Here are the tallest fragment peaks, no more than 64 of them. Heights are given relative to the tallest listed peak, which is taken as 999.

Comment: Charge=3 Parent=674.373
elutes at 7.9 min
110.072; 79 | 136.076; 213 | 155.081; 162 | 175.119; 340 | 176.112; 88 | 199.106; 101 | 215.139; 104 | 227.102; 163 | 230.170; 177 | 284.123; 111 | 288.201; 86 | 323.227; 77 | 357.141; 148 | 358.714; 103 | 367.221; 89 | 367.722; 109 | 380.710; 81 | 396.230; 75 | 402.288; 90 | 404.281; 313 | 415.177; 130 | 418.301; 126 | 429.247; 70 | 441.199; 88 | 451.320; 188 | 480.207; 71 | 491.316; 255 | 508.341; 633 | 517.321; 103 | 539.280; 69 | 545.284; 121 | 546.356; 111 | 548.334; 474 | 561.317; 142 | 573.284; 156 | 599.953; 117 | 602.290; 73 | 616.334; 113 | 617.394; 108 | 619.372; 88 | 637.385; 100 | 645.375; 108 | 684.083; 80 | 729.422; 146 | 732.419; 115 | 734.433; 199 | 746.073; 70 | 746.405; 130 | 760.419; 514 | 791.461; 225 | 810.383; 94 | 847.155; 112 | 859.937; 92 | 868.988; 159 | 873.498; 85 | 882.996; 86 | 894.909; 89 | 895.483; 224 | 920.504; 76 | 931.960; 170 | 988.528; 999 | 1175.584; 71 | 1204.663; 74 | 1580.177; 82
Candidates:
1) [TMTpro]-VSGPDIDIEGPEGK[TMTpro], probability 99%
Mods: a TMTpro tag on the N-terminus and a TMTpro tag on K14
Matched intensity: 53%
Cleavages seen: 12 of 13
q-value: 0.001
Measured neutral mass: 2020.097 Da
Residues whose order the peaks leave open: P4-D5
Ion assignments: 155.081 is GP internal, 199.106 is PE-28 internal, 227.102 is PE internal, 284.123 is EGP internal, 357.141 is SGPD internal, 358.714 is y4-18^2, 367.722 is y4^2, 396.230 is y5^2, 404.281 is b1, 441.199 is PDID internal, 451.320 is y1, 491.316 is b2, 508.341 is y2, 548.334 is b3, 619.372 is y3-18, 637.385 is y3, 732.419 is a5, 734.433 is y4, 760.419 is b5, 791.461 is y5, 873.498 is b6, 920.504 is y6, 988.528 is b7

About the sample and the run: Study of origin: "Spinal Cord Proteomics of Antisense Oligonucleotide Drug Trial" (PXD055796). Derived from Homo sapiens. The proteins underwent trypsin digestion. The fragmentation method was HCD, and the measurements were made on Orbitrap Astral.